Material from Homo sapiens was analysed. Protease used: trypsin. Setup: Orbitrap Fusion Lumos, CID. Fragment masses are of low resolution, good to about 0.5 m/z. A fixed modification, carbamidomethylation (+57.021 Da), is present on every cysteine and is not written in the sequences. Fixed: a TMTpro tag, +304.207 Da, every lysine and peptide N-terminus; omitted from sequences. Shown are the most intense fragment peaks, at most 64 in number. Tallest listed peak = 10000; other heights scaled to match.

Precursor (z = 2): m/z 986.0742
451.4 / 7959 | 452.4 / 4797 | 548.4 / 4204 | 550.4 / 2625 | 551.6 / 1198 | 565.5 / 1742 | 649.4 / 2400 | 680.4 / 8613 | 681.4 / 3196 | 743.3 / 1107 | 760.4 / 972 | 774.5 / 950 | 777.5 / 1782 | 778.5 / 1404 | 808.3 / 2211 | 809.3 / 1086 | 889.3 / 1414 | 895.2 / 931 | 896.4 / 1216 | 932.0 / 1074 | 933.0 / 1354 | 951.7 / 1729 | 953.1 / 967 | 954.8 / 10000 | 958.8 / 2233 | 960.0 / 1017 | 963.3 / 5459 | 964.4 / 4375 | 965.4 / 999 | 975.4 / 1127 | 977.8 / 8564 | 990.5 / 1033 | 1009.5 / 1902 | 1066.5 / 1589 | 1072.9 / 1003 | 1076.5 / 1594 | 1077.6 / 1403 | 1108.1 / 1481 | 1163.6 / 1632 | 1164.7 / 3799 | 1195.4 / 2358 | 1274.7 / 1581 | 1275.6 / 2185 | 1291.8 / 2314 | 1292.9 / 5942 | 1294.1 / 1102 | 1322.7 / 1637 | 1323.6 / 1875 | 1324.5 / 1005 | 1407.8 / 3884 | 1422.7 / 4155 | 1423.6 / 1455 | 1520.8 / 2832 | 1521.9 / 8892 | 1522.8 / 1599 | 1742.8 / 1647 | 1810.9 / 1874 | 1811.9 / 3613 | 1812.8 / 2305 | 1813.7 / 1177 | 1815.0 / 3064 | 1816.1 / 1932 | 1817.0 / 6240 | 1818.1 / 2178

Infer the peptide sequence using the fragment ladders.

Precursor m/z 986.0742, charge 2+, neutral mass 1970.134 Da.

In the y series, reading runs from the C-terminus and begins at water plus a proton (19.018):
y1 451.4: +432.4 = K(+304.21)
y2 550.4: +99.0 = V
y3 649.4: +99.0 = V
y4 777.5: +128.1 = Q
y? 963.3: +185.8 = possibly W, or A + D, or E + G, or S + V
y? 1076.5: +113.2 = L/I
y? 1163.6: +87.1 = S
y? 1291.8: +128.2 = Q
Final y -> MH+: 679.3 = a gap, not read here

b series | from N-terminus | start H+ (1.007):
b2 565.5: +564.5 = possibly E + M, or F + L/I, or L/I + M(+15.99), or P + Y, after taking off the terminal +304.21
b3 680.4: +114.9 = D
b4 808.3: +127.9 = Q
b? 1322.7: +514.4 = a gap, not read here
b? 1520.8: +198.1 = possibly P + T, or V + V
Interval from the last b ion to the full peptide (MH+ less H2O): 432.3 = K(+304.21)

From these steps alone: (564.5 Da)DQSL(185.8 Da)QVVK. Read L as L or I.

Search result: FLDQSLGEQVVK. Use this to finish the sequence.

- [+304.2071]-FL: calculated 564.360, observed 564.5
- GE: calculated 186.064, observed 185.8
The whole peptide comes to 1970.133 Da, against 1970.134 measured.

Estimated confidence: secure
Annotation: y1 451.4, y2 550.4, y2 isotope 551.6, b2 565.5, y3 649.4, b3 680.4, b3 isotope 681.4, y11²⁺ or y4-NH3 760.4, y4 777.5, b4 808.3, b4 isotope 809.3, y6 963.3, b6-H2O 990.5, y7 1076.5, y8 1163.6, y9-NH3 1274.7, y9 1291.8, b9 1322.7, b11 1520.8